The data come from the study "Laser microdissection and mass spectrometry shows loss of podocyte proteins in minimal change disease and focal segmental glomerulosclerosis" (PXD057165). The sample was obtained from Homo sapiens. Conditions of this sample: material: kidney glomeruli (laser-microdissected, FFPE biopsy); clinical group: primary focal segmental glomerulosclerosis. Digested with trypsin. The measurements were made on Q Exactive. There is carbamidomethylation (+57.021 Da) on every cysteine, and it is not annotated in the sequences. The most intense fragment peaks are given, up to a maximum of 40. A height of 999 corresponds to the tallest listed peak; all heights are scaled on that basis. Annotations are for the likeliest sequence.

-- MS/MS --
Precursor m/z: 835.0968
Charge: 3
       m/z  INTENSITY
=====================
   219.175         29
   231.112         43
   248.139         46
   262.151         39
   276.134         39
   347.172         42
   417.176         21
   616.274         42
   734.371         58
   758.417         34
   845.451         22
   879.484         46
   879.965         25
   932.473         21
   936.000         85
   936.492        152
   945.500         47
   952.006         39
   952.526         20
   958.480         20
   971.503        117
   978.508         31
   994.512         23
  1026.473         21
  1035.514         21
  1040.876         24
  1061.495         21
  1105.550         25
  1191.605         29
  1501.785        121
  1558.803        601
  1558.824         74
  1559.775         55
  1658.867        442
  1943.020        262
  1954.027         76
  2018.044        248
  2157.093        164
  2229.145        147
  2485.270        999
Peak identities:
y9	1105.55
y12 +PWI	1501.79
y13 +G	1558.80
y16++ +NVV	936.00
y17++ +A	971.50
y19 +SQ	2157.09
b2 +QF	276.13
b3 +A	347.17
b4-NH3	417.18
b6-NH3	616.27
a2	248.14
Possible peptides:
- QFASQANVVGPWIQTK(me)MEEIGR (0.20)
- QFASQANVVGPWIQTKME(me)EIGR (0.05)
- QFASQANVVGPWIQTKMEE(me)IGR (0.05)
Positional isomers that this scan does not fully resolve.
Neutral mass: 2502.269 Da